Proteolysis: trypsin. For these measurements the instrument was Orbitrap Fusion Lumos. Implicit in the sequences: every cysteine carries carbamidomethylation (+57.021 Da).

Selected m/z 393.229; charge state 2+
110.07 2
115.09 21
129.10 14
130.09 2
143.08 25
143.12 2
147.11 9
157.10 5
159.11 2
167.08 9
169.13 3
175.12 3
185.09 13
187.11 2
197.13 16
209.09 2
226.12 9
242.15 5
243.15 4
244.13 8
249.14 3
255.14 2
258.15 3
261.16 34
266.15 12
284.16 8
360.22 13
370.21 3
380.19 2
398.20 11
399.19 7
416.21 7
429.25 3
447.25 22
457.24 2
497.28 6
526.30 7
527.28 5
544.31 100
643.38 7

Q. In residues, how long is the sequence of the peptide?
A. 8 residues long.

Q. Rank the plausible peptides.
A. AAVPSVNK (confidence 99%)

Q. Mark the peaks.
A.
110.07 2 none
115.09 21 a2
129.10 14 y1-H2O
130.09 2 y1-NH3
143.08 25 b2
143.12 2 none
147.11 9 y1
157.10 5 internal PS-CO
159.11 2 internal SV-CO
167.08 9 internal PS-H2O
169.13 3 internal VP-CO
175.12 3 none
185.09 13 internal PS
187.11 2 internal SV
197.13 16 internal VP
209.09 2 none
226.12 9 none
242.15 5 b3
243.15 4 y2-H2O
244.13 8 y2-NH3
249.14 3 none
255.14 2 none
258.15 3 none
261.16 34 y2
266.15 12 internal VPS-H2O
284.16 8 internal VPS
360.22 13 y3
370.21 3 none
380.19 2 none
398.20 11 internal PSVN
399.19 7 none
416.21 7 none
429.25 3 y4-H2O
447.25 22 y4
457.24 2 none
497.28 6 none
526.30 7 y5-H2O
527.28 5 y5-NH3
544.31 100 y5
643.38 7 y6